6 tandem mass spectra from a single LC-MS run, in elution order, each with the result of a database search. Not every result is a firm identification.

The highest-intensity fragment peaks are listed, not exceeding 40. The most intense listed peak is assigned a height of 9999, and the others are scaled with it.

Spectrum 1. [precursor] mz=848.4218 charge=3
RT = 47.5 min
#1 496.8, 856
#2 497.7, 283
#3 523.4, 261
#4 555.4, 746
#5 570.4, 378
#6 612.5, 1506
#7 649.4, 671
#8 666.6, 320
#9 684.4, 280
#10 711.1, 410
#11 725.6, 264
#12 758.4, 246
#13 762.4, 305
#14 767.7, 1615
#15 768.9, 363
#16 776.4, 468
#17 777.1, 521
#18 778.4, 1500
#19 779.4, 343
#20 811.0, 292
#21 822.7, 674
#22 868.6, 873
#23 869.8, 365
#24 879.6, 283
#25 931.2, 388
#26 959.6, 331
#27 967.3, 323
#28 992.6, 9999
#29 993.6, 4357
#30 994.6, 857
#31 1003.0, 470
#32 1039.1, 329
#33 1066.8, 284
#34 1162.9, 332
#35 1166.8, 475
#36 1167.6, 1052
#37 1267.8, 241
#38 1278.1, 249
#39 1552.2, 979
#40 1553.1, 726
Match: none found

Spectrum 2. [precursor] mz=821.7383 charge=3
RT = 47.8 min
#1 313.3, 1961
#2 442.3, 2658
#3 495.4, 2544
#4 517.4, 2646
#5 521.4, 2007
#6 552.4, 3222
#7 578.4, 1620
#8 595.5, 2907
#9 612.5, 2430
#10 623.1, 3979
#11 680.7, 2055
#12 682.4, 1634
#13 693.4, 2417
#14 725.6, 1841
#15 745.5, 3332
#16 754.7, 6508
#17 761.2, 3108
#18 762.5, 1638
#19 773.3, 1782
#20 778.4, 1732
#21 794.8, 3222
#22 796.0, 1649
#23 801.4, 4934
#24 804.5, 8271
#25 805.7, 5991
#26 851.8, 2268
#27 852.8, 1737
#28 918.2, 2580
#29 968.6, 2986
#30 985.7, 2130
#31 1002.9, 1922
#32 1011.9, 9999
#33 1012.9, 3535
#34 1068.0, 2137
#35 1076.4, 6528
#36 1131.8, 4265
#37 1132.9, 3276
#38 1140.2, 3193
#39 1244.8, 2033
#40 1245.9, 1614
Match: LAQESTMDVEN[+0.9840]DKQQLDEKLK
Reliability: 65%
Other candidates: LAQESTMDVENDKQ[+0.9840]QLDEKLK (confidence 15%); LAQESTMDVENDKQQ[+0.9840]LDEKLK (confidence 15%)
Same sequence; the site is what is uncertain.
Protein: Myosin-1 (Myh1, Q5SX40)
Assigned peaks, assuming the first:
#1 313.3, 1961 <b3>
#2 442.3, 2658 <b4>
#3 495.4, 2544 <none>
#4 517.4, 2646 <y4>
#5 521.4, 2007 <none>
#6 552.4, 3222 <none>
#7 578.4, 1620 <none>
#8 595.5, 2907 <none>
#9 612.5, 2430 <b6-H2O or y15^3>
#10 623.1, 3979 <y10^2>
#11 680.7, 2055 <y11^2>
#12 682.4, 1634 <none>
#13 693.4, 2417 <none>
#14 725.6, 1841 <none>
#15 745.5, 3332 <y6>
#16 754.7, 6508 <none>
#17 761.2, 3108 <none>
#18 762.5, 1638 <none>
#19 773.3, 1782 <b20^3>
#20 778.4, 1732 <none>
#21 794.8, 3222 <y13^2>
#22 796.0, 1649 <none>
#23 801.4, 4934 <none>
#24 804.5, 8271 <none>
#25 805.7, 5991 <none>
#26 851.8, 2268 <y14^2 or b15-NH3^2>
#27 852.8, 1737 <none>
#28 918.2, 2580 <none>
#29 968.6, 2986 <none>
#30 985.7, 2130 <none>
#31 1002.9, 1922 <none>
#32 1011.9, 9999 <y17^2>
#33 1012.9, 3535 <none>
#34 1068.0, 2137 <none>
#35 1076.4, 6528 <y18^2>
#36 1131.8, 4265 <none>
#37 1132.9, 3276 <none>
#38 1140.2, 3193 <y19^2>
#39 1244.8, 2033 <y10>
#40 1245.9, 1614 <y10 isotope>

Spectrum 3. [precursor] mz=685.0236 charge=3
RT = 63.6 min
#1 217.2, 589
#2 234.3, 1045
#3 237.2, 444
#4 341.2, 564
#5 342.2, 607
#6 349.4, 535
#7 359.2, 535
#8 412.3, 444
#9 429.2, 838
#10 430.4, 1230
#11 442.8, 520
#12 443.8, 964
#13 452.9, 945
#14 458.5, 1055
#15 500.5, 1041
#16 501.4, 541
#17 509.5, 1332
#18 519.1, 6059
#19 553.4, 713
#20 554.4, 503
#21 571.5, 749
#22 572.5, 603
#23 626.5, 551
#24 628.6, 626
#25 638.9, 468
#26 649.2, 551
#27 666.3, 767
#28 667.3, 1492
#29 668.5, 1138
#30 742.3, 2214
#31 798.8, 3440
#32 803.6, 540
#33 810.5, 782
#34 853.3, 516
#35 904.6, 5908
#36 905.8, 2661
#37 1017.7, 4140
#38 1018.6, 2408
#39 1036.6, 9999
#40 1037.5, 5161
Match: [+57.0215]-YKVLNASAIPEGQYIDSK
Reliability: 20%
Other candidates: YK[+57.0215]VLNASAIPEGQYIDSK (confidence 15%)
Same sequence; the site is what is uncertain.
Assigned peaks, assuming the first:
#1 217.2, 589 <y2-NH3>
#2 234.3, 1045 <y2>
#3 237.2, 444 <none>
#4 341.2, 564 <none>
#5 342.2, 607 <none>
#6 349.4, 535 <none>
#7 359.2, 535 <none>
#8 412.3, 444 <none>
#9 429.2, 838 <none>
#10 430.4, 1230 <b3-H2O>
#11 442.8, 520 <none>
#12 443.8, 964 <b8-H2O^2>
#13 452.9, 945 <b8^2>
#14 458.5, 1055 <none>
#15 500.5, 1041 <b9-H2O^2>
#16 501.4, 541 <none>
#17 509.5, 1332 <b9^2>
#18 519.1, 6059 <y9^2>
#19 553.4, 713 <none>
#20 554.4, 503 <none>
#21 571.5, 749 <none>
#22 572.5, 603 <none>
#23 626.5, 551 <none>
#24 628.6, 626 <none>
#25 638.9, 468 <none>
#26 649.2, 551 <none>
#27 666.3, 767 <none>
#28 667.3, 1492 <none>
#29 668.5, 1138 <none>
#30 742.3, 2214 <none>
#31 798.8, 3440 <none>
#32 803.6, 540 <y15^2>
#33 810.5, 782 <y7>
#34 853.3, 516 <none>
#35 904.6, 5908 <b8>
#36 905.8, 2661 <b8 isotope>
#37 1017.7, 4140 <b9>
#38 1018.6, 2408 <b9 isotope>
#39 1036.6, 9999 <y9>
#40 1037.5, 5161 <y9 isotope>

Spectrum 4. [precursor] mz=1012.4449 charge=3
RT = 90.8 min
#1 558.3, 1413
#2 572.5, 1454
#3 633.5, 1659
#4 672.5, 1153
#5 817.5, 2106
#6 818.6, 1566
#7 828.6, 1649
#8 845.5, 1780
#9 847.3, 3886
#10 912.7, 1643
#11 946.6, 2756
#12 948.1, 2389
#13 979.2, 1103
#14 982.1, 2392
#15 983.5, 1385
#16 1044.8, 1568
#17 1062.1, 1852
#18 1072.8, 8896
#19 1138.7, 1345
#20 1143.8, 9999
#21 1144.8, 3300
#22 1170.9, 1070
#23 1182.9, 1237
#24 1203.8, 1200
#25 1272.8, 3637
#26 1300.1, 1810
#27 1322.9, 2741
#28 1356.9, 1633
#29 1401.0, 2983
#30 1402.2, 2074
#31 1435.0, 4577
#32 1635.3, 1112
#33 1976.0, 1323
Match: RGTGGDSGPEEDYLSLGAEAC[+57.0215]NFMQSSAK isolated at M+1
Reliability: 40%
Assigned peaks:
#1 558.3, 1413 <none>
#2 572.5, 1454 <y10^2>
#3 633.5, 1659 <y6-H2O>
#4 672.5, 1153 <y12^2>
#5 817.5, 2106 <none>
#6 818.6, 1566 <none>
#7 828.6, 1649 <none>
#8 845.5, 1780 <none>
#9 847.3, 3886 <none>
#10 912.7, 1643 <y8>
#11 946.6, 2756 <b19^2>
#12 948.1, 2389 <none>
#13 979.2, 1103 <none>
#14 982.1, 2392 <b20^2>
#15 983.5, 1385 <none>
#16 1044.8, 1568 <none>
#17 1062.1, 1852 <b21^2>
#18 1072.8, 8896 <y9>
#19 1138.7, 1345 <none>
#20 1143.8, 9999 <y10>
#21 1144.8, 3300 <y10 isotope>
#22 1170.9, 1070 <none>
#23 1182.9, 1237 <none>
#24 1203.8, 1200 <none>
#25 1272.8, 3637 <y11>
#26 1300.1, 1810 <none>
#27 1322.9, 2741 <none>
#28 1356.9, 1633 <b26-H2O^2>
#29 1401.0, 2983 <y13 or b27-NH3^2>
#30 1402.2, 2074 <none>
#31 1435.0, 4577 <b14>
#32 1635.3, 1112 <none>
#33 1976.0, 1323 <none>

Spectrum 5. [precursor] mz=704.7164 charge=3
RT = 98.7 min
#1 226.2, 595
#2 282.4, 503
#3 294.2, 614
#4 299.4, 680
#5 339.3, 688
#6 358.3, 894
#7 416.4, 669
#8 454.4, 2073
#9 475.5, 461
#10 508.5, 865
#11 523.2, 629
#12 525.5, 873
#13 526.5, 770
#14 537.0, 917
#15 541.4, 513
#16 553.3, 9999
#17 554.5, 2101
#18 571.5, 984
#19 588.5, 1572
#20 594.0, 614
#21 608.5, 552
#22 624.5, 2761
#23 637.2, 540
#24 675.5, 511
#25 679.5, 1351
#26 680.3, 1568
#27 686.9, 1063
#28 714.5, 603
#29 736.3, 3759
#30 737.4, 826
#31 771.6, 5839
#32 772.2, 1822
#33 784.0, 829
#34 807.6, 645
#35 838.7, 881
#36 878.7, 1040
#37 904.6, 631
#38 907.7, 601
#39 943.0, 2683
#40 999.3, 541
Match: EVENVAITALEGLK[+57.0215]GDLAGR
Reliability: 30%
Other candidates: EVENVAITALE[+57.0215]GLKGDLAGR (confidence 10%)
Same sequence; the site is what is uncertain.
Assigned peaks, assuming the first:
#1 226.2, 595 <none>
#2 282.4, 503 <none>
#3 294.2, 614 <none>
#4 299.4, 680 <none>
#5 339.3, 688 <none>
#6 358.3, 894 <b3>
#7 416.4, 669 <y4>
#8 454.4, 2073 <b4-H2O>
#9 475.5, 461 <none>
#10 508.5, 865 <none>
#11 523.2, 629 <none>
#12 525.5, 873 <none>
#13 526.5, 770 <none>
#14 537.0, 917 <y10^2>
#15 541.4, 513 <none>
#16 553.3, 9999 <b5-H2O>
#17 554.5, 2101 <b5-H2O isotope>
#18 571.5, 984 <b5>
#19 588.5, 1572 <y6>
#20 594.0, 614 <none>
#21 608.5, 552 <none>
#22 624.5, 2761 <b6-H2O>
#23 637.2, 540 <none>
#24 675.5, 511 <none>
#25 679.5, 1351 <y13^2>
#26 680.3, 1568 <none>
#27 686.9, 1063 <none>
#28 714.5, 603 <none>
#29 736.3, 3759 <y14^2>
#30 737.4, 826 <none>
#31 771.6, 5839 <y15^2>
#32 772.2, 1822 <none>
#33 784.0, 829 <none>
#34 807.6, 645 <none>
#35 838.7, 881 <b8-H2O>
#36 878.7, 1040 <none>
#37 904.6, 631 <none>
#38 907.7, 601 <none>
#39 943.0, 2683 <y18^2>
#40 999.3, 541 <none>

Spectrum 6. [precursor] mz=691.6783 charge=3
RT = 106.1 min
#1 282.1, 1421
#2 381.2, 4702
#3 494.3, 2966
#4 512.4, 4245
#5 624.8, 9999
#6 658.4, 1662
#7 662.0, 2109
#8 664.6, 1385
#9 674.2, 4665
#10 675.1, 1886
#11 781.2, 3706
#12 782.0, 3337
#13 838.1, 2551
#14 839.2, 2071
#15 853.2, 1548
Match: LLTSPDVSYDEARNLHN[+0.9840]K
Reliability: 15%
Other candidates: LLTSPDVSYDEARN[+0.9840]LHNK (confidence 10%); LLTSPDVSYDEAR[+0.9840]NLHNK (confidence 5%)
Same sequence; the site is what is uncertain.
Assigned peaks, assuming the first:
#1 282.1, 1421 <none>
#2 381.2, 4702 <y3-H2O>
#3 494.3, 2966 <b5-H2O or y4-H2O>
#4 512.4, 4245 <y4 or b5>
#5 624.8, 9999 <none>
#6 658.4, 1662 <none>
#7 662.0, 2109 <none>
#8 664.6, 1385 <none>
#9 674.2, 4665 <y11^2>
#10 675.1, 1886 <none>
#11 781.2, 3706 <y13^2 or b14^2>
#12 782.0, 3337 <none>
#13 838.1, 2551 <b15^2>
#14 839.2, 2071 <none>
#15 853.2, 1548 <y7>

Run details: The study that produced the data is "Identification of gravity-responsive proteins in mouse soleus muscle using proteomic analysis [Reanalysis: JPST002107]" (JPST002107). The sample was taken from Mus musculus. Soleus muscle proteins, apparently split into soluble and insoluble fractions, tryptic digestion, LC-MS/MS data-dependent acquisition on LTQ Orbitrap Elite; Mascot search against UniProt, 1% FDR; label-free quantification in Progenesis. The proteins were cleaved with trypsin. Instrument: LTQ Orbitrap Elite, CID. Fragment tolerance: 0.5 m/z.